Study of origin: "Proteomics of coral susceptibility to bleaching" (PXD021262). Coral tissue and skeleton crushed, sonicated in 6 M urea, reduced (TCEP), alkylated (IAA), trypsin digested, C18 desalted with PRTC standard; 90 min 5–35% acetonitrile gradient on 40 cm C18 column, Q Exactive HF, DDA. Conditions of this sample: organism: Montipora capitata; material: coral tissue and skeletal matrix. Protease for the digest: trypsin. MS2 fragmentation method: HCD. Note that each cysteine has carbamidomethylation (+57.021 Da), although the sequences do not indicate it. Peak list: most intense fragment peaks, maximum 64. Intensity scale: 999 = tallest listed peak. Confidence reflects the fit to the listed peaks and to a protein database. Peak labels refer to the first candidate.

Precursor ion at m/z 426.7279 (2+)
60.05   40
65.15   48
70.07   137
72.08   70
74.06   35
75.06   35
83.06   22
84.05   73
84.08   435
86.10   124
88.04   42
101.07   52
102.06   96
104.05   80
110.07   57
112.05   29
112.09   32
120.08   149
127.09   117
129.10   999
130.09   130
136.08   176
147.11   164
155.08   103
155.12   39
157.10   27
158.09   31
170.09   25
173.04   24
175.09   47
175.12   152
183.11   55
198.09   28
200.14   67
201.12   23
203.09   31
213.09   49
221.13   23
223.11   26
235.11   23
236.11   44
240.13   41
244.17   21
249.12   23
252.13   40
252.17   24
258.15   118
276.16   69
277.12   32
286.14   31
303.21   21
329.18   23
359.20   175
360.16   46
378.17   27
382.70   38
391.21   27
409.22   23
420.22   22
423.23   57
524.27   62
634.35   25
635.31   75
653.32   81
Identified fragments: 147.11 = y1 +K | 276.16 = y2 +E | 524.27 = y4 +FT | 653.32 = y5 +E | 391.21 = y6(2+) +K | 200.14 = b2 +AK | 329.18 = b3 +E | 129.10 = y1-H2O | 130.09 = y1-NH3 | 258.15 = y2-H2O | 635.31 = y5-H2O | 382.70 = y6-NH3(2+) | 183.11 = b2-NH3 | 360.16 = int. EFT-H2O | 378.17 = int. EFT | 74.06 = imm T | 84.05 = imm E-H2O | 84.08 = imm K-NH3 | 102.06 = imm E | 120.08 = imm F
Top candidate: AKEFTEK (favoured, 65%) or KAETFEK (outside chance, 15%)
Neutral mass: 851.441 Da